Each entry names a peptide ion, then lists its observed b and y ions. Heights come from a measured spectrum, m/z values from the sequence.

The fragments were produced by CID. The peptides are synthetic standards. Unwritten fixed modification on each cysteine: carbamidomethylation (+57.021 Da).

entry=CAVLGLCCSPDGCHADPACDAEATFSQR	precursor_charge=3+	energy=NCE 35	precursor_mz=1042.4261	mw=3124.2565
331.143|13 (b3),355.185|3 (y6^2+),390.210|1 (y3),444.228|3 (b4),455.225|2 (y8^2+),501.249|5 (b5),537.278|3 (y4),614.333|6 (b6),638.326|6 (y5),676.799|11 (y12^2+)
709.363|5 (y6),734.312|6 (y13^2+),774.364|4 (b7),794.312|2 (b14^2+),829.831|2 (b15^2+),838.405|3 (y7),887.344|15 (b16^2+),909.442|16 (y8),918.375|2 (y16^2+),934.394|7 (b8)
935.871|2 (b17^2+),946.886|19 (y17^2+),971.389|2 (b18^2+),1004.400|5 (y18^2+),1021.426|4 (b9),1024.469|26 (y9),1052.926|5 (y19^2+),1096.442|15 (y20^2+),1108.918|2 (b20^2+),1118.479|1 (b10)
1144.437|2 (b21^2+),1176.457|20 (y21^2+),1184.500|4 (y10),1208.958|2 (b22^2+),1233.506|18 (b11),1244.476|4 (b23^2+),1255.537|3 (y11),1256.473|39 (y22^2+),1290.528|2 (b12),1295.000|5 (b24^2+)
1313.015|10 (y23^2+),1341.525|100 (y24^2+),1352.590|21 (y12),1368.534|4 (b25^2+),1398.068|51 (y25^2+),1447.602|18 (y26^2+),1450.558|3 (b13),1467.617|2 (y13),1476.080|3 (b27^2+),1483.120|3 (y27^2+)
1538.654|5 (y14),1773.681|3 (b16),1892.765|2 (y17)
$$$$

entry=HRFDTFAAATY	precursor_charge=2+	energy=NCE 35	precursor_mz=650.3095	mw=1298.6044
283.129|10 (y2),294.167|2 (b2),354.166|2 (y3),402.693|2 (b6^2+),425.203|2 (y4),438.212|10 (b7^2+),441.236|2 (b3),473.730|19 (b8^2+),496.240|2 (y5),509.249|54 (b9^2+)
556.263|9 (b4),559.773|100 (b10^2+),581.780|4 (y10^2+),744.356|3 (y7),804.379|7 (b6),875.416|13 (b7),946.453|20 (b8),1017.490|22 (b9)
$$$$

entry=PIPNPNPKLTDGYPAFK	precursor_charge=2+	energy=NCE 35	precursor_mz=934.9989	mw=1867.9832
462.271|4 (y4),682.356|7 (y6),724.383|12 (y13^2+),829.930|100 (y15^2+),861.946|1 (b16^2+),886.473|1 (y16^2+),898.430|2 (y8),1011.515|1 (y9),1187.642|5 (b11),1236.662|4 (y11)
1407.727|3 (b13),1447.758|5 (y13),1658.854|2 (y15)
$$$$

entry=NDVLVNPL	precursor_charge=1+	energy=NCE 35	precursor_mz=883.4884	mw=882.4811
329.146|12 (b3),343.198|9 (y3),442.230|27 (b4),541.298|50 (b5),555.350|6 (y5),654.419|11 (y6),655.341|100 (b6),752.394|27 (b7),769.445|3 (y7)
$$$$

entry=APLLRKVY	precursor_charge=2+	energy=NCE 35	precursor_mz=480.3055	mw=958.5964
169.097|4 (b2),182.081|5 (y1),281.150|6 (y2),282.181|4 (b3),340.234|8 (b6^2+),389.769|100 (b7^2+),395.265|2 (b4),396.261|14 (y6^2+),409.245|3 (y3),444.787|80 (y7^2+)
551.366|4 (b5),565.346|7 (y4),678.430|16 (y5),679.461|22 (b6),778.530|6 (b7),791.514|17 (y6),888.567|2 (y7)
$$$$

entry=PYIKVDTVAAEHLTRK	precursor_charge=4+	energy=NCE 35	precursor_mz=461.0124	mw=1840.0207
173.120|1 (y4^3+),251.655|1 (b4^2+),259.176|2 (y4^2+),261.123|10 (b2),261.821|2 (y6^3+),301.189|4 (b5^2+),303.214|1 (y2),309.179|2 (y8^3+),327.706|14 (y5^2+),358.703|16 (b6^2+)
374.207|5 (b3),392.227|2 (y6^2+),404.262|15 (y3),409.226|4 (b7^2+),427.746|10 (y7^2+),442.235|42 (b12^3+),447.249|18 (y12^3+),463.264|2 (y8^2+),479.929|8 (b13^3+),494.279|5 (b9^2+)
502.302|3 (b4),512.799|11 (y9^2+),513.612|8 (b14^3+),517.346|22 (y4),527.642|62 (y14^3+),529.798|4 (b10^2+),563.322|23 (y10^2+),565.646|8 (b15^3+),581.997|100 (y15^3+),594.319|5 (b11^2+)
601.371|3 (b5),620.836|22 (y11^2+),654.405|6 (y5),662.848|8 (b12^2+),670.370|35 (y12^2+),716.398|2 (b6),734.418|16 (y13^2+),783.447|2 (y6),817.445|2 (b7),925.521|1 (y8)
$$$$